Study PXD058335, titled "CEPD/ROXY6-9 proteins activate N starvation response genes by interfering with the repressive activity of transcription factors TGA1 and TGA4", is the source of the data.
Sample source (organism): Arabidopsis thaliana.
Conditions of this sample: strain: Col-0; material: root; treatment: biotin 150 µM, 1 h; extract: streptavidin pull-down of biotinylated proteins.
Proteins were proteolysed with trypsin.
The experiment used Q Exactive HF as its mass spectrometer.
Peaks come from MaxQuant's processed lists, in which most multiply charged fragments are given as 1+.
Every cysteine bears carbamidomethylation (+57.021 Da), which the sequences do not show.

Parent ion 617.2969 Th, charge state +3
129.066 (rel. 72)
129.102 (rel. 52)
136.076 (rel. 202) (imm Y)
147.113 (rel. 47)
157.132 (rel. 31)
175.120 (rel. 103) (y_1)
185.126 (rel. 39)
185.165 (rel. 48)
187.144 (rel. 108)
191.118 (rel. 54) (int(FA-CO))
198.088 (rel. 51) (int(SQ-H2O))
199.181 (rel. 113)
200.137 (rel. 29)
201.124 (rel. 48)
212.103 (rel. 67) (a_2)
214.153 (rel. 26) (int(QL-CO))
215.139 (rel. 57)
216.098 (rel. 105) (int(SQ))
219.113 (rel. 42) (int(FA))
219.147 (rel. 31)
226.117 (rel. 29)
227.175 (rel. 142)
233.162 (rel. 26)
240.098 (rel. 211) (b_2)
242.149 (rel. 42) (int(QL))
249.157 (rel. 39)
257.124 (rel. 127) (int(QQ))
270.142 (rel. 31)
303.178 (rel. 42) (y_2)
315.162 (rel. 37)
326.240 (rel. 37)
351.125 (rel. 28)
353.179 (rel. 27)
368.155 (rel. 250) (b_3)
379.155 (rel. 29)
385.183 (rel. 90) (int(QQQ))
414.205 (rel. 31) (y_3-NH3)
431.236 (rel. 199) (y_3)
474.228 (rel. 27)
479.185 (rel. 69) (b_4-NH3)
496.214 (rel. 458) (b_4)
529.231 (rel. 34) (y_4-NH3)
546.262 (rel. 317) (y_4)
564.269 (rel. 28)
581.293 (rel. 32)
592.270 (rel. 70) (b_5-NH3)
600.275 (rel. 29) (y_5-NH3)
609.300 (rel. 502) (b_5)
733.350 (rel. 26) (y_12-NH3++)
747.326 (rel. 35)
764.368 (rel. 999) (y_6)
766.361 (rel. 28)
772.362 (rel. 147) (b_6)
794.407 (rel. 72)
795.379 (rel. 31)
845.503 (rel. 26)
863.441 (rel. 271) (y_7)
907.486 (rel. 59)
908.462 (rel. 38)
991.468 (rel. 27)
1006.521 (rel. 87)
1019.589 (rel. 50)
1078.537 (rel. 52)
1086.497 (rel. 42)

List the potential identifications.
  (pyro)-QQQQLYSQVFADQQR (confidence 0.99)

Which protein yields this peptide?
Protein ESSENTIAL FOR POTEXVIRUS ACCUMULATION 1 (EXA1, Q9FMM3), residues 893 to 907; it is shared, with other genes numbering 4.